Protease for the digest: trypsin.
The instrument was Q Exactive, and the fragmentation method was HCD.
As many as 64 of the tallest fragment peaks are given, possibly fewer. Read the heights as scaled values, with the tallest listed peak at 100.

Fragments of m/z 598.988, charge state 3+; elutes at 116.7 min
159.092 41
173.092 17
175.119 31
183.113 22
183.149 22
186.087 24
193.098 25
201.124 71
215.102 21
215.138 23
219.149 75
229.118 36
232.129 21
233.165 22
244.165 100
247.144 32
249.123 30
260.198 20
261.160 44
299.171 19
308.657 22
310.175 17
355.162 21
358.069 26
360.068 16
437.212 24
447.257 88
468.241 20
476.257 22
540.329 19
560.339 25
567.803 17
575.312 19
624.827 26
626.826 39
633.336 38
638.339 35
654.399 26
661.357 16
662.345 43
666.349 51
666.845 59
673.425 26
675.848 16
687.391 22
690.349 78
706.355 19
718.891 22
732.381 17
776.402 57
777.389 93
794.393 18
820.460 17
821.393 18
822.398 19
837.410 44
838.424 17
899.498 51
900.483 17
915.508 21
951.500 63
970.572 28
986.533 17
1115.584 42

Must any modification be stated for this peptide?
No, none.

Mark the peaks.
244.165 [y2], 540.329 [b6], 687.391 [b7], 915.508 [b9], 986.533 [b10], 1115.584 [b11], 626.826 [b12++], 662.345 [b13++], 718.891 [b14++], 776.402 [b15++]

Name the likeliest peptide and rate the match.
RGGVAVFIDAEHALDPK 0.99

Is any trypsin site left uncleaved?
Cleavage did not occur after R1; the total is 1.

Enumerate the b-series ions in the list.
b6, b7, b9, b10, b11, b12, b13, b14 and b15.

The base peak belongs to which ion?
The annotation at m/z 244.165 is y2, which stands for the last 2 residues (PK), charge 1+.